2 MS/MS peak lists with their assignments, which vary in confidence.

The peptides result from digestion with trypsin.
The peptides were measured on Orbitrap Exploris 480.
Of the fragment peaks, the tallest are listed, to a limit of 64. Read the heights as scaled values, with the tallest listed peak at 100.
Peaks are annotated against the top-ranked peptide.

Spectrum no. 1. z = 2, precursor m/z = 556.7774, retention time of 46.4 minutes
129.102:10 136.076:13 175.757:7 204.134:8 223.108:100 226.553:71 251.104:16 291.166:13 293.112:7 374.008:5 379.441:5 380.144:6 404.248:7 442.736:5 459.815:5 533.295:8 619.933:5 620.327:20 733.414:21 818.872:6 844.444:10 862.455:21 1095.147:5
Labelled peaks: y3 +EKK (404.25) | y4 +E (533.30) | y6 +VT (733.41) | y7 +E (862.46) | b2 +SY (251.10) | b3 +E (380.14) | y1-H2O (129.10) | y7-H2O (844.44) | a2 (223.11) | internal YE (293.11) | immonium Y (136.08)
Call: SYEVTEEKK - 0.60; or SEYVTEEKK - 0.05
The order of two neighbouring residues is in doubt.

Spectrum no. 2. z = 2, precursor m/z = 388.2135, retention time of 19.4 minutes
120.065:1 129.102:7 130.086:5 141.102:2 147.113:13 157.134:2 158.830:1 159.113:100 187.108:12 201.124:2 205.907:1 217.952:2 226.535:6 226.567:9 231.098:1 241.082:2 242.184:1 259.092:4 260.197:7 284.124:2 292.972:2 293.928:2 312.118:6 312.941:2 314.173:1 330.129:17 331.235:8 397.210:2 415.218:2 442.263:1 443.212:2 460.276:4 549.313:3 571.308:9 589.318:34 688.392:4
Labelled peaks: y1 +K (147.11) | y2 +I (260.20) | y3 +A (331.24) | y4 +E (460.28) | y5 +E (589.32) | y6 +V (688.39) | b2 +SV (187.11) | y1-H2O (129.10) | y1-NH3 (130.09) | y2-H2O (242.18) | y4-H2O (442.26) | y5-H2O (571.31) | a2 (159.11) | internal EE-CO (231.10) | internal EE-H2O (241.08) | internal EE (259.09) | internal EEA-H2O (312.12) | internal EAI (314.17) | internal EEA (330.13) | internal EEAI (443.21)
Call: SVEEAIK - 0.99